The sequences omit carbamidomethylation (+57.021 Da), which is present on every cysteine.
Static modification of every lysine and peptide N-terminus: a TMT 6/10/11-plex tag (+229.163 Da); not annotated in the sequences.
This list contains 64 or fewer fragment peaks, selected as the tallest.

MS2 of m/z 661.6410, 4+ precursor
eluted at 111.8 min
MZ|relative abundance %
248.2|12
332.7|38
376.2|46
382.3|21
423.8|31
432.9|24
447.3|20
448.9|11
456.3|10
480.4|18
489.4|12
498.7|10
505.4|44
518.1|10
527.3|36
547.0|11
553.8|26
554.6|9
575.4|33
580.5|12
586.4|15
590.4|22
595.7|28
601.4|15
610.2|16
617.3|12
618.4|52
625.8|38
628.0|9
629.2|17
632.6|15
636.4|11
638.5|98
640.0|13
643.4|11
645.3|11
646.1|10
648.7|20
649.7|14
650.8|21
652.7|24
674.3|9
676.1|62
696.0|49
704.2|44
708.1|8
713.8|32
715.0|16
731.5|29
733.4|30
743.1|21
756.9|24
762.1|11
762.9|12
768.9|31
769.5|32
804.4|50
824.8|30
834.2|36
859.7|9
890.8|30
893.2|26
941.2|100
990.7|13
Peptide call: LLAHVTLELQHYHQLLEK
P(correct): 99%
Mods: only the fixed ones; Monoisotopic mass: 2642.5314 Da; Precursor error: +1.3 ppm; Intensity explained: 54%; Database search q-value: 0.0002; Protein's organism: Homo sapiens; Measured neutral mass: 2642.535 Da; Residues whose order the peaks leave open: L1-L2, L9-Q10
Interpreted peaks: b4++ 332.7 | y1+ 376.2 | b5++ 382.3 | b6++ 432.9 | b2+ 456.3 | b7++ 489.4 | y2+ 505.4 | b3+ 527.3 | b8++ 553.8 | y7++ 580.5 | y3-NH3+ or b9-H2O++ 601.4 | y3+ 618.4 | y13+++ 628.0 | b14+++ 638.5 | b10++ 674.3 | b15+++ 676.1 | b16+++ 713.8 | y4+ 731.5 | b11++ 743.1 | y10++ 769.5 | b12++ 824.8 | y11++ 834.2 | y5+ 859.7 | y12++ 890.8 | b13++ 893.2 | y13++ 941.2 | y14++ 990.7

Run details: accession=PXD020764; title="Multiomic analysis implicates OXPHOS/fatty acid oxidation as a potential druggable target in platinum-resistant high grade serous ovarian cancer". Sample species: Homo sapiens. Recorded for this sample: material: cells; health: high grade serous ovarian cancer; extract: acetyl-lysine peptide enrichment (acetylome); multiplexed conditions: cell line pairs (platinum-sensitive and resistant), carboplatin 8 h, 24 h or vehicle, plus bridge channel. Proteolysis: trypsin. Run on Orbitrap Fusion, fragmented with CID. The fragment scans are low resolution (about ±0.5 m/z).